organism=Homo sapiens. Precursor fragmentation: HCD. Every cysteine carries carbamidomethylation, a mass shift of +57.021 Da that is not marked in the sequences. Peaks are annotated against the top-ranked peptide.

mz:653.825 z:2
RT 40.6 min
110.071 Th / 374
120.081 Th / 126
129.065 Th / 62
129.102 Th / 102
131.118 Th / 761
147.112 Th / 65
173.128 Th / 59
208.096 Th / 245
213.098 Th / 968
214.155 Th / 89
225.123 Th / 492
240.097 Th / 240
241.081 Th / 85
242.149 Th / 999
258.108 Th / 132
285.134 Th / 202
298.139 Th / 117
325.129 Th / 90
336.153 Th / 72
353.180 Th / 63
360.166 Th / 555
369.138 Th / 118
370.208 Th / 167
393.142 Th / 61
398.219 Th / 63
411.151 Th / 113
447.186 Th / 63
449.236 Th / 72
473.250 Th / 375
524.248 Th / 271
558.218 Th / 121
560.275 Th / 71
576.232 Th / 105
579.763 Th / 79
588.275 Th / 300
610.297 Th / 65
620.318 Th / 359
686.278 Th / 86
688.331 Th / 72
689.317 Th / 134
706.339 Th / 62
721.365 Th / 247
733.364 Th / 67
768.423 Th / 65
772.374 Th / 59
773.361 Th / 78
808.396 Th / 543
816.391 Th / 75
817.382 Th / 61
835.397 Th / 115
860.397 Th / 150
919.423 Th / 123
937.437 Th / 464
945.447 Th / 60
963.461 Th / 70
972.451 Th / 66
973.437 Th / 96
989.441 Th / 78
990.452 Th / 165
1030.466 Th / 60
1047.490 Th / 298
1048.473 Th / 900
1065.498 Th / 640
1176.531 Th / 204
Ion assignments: 110.071 -> Imm-H, 120.081 -> Imm-F, 213.098 -> y(2), 214.155 -> a(2), 225.123 -> b(2)-17, 240.097 -> internal QE-18, 242.149 -> b(2), 258.108 -> internal QE, 285.134 -> internal FH, 336.153 -> internal STF, 353.180 -> b(3)-17, 360.166 -> y(3), 370.208 -> b(3), 398.219 -> internal LFH, 449.236 -> internal STFL, 473.250 -> y(4), 524.248 -> y(9)-18^2, 588.275 -> y(10)-18^2, 620.318 -> y(5), 721.365 -> y(6), 808.396 -> y(7), 816.391 -> b(7)-18, 919.423 -> y(8)-18, 937.437 -> y(8), 1047.490 -> y(9)-18, 1048.473 -> y(9)-17, 1065.498 -> y(9), 1176.531 -> y(10)-17
ID: LQQESTFLFHG (99%)
Modified residues: none | Chemical formula: C60H87N15O18 | Matched intensity: 71% | Bonds covered: 8 of 10 | Source protein: Nuclear pore complex protein Nup50 (NUP50, Q9UKX7) | Protein's organism: Homo sapiens | Order not fixed by the main ion series: L1-Q2, H10-G11